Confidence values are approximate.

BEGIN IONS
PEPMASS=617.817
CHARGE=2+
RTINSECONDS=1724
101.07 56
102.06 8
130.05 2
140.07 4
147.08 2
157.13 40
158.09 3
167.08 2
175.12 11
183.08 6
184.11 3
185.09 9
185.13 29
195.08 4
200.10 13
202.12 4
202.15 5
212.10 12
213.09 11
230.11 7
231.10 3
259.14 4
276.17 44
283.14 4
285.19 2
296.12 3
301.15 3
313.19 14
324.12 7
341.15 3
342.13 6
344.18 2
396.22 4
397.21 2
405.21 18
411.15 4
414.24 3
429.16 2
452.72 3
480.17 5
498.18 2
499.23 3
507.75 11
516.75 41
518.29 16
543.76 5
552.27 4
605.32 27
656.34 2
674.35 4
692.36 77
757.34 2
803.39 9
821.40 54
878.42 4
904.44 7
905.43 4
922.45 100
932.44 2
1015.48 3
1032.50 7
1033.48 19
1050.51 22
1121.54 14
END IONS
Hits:
* LAQTESSLETR (very strong)
Modifications: none
Chemical formula: C50H87N15O21
Theoretical neutral mass: 1233.6201 Da
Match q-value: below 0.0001
Peak annotations: 175.12 y1, 276.17 y2, 405.21 y3, 518.29 y4, 605.32 y5, 692.36 y6, 821.40 y7, 922.45 y8, 1050.51 y9, 1121.54 y10, 185.13 b2, 313.19 b3, 414.24 b4, 158.09 y1-NH3, 259.14 y2-NH3, 674.35 y6-H2O, 803.39 y7-H2O, 904.44 y8-H2O, 452.72 y8-H2O++, 1032.50 y9-H2O, 1033.48 y9-NH3, 516.75 y9-H2O++, 552.27 y10-H2O++, 396.22 b4-H2O, 397.21 b4-NH3, 157.13 a2, 285.19 a3, 200.10 AQ internal, 202.12 QT-CO internal, 212.10 QT-H2O internal, 213.09 TE-H2O internal, 230.11 QT internal, 231.10 TE internal, 283.14 AQT-H2O internal, 301.15 AQT internal, 344.18 LET internal, 101.07 immonium Q, 102.06 immonium E

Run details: Sample origin: Drosophila melanogaster. Peptides were produced with trypsin as the protease. For these measurements the instrument was Q Exactive and fragmentation was done by HCD.